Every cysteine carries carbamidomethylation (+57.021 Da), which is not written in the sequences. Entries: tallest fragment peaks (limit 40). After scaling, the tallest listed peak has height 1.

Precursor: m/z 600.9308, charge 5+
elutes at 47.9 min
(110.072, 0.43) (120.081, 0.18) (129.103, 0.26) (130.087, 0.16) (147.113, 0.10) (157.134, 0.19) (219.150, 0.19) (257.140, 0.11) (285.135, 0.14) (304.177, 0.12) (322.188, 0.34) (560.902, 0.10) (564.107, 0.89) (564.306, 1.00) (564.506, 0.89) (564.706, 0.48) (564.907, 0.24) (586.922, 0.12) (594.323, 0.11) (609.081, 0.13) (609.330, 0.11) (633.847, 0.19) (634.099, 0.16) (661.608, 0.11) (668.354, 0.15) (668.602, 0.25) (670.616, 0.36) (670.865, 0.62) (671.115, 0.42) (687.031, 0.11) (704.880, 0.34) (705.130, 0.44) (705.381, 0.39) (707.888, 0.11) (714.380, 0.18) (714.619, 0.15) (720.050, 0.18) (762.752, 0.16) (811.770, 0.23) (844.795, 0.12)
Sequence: ALHFVFKVGNRFQTARFYRDVLGMK (0.90)
Monoisotopic mass: 2999.6069 Da | Bonds covered: 8 of 24 | Protein match: Glyoxalase domain-containing protein 4 (GLOD4, Q9HC38) | Residues whose order the peaks leave open: A1-L2, G9-M24
Assigned peaks:
(110.072, 0.43)(imm. H) (120.081, 0.18)(imm. F) (129.103, 0.26)(y_1-18) (130.087, 0.16)(y_1-17) (147.113, 0.10)(y_1) (157.134, 0.19)(a_2) (219.150, 0.19)(?) (257.140, 0.11)(?) (285.135, 0.14)(?) (304.177, 0.12)(b_3-18) (322.188, 0.34)(b_3) (560.902, 0.10)(?) (564.107, 0.89)(y_23^5) (564.306, 1.00)(y_23^5 13C) (564.506, 0.89)(y_23^5 13C2) (564.706, 0.48)(y_23^5 13C3) (564.907, 0.24)(?) (586.922, 0.12)(?) (594.323, 0.11)(?) (609.081, 0.13)(?) (609.330, 0.11)(?) (633.847, 0.19)(y_10-18^2) (634.099, 0.16)(?) (661.608, 0.11)(?) (668.354, 0.15)(?) (668.602, 0.25)(?) (670.616, 0.36)(?) (670.865, 0.62)(?) (671.115, 0.42)(?) (687.031, 0.11)(y_17^3) (704.880, 0.34)(?) (705.130, 0.44)(?) (705.381, 0.39)(?) (707.888, 0.11)(?) (714.380, 0.18)(?) (714.619, 0.15)(?) (720.050, 0.18)(y_18^3) (762.752, 0.16)(y_19^3) (811.770, 0.23)(y_20^3) (844.795, 0.12)(y_21^3)

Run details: The sample was sourced from Homo sapiens. The protein sample was treated with trypsin for digestion. Tandem mass spectra were obtained by HCD.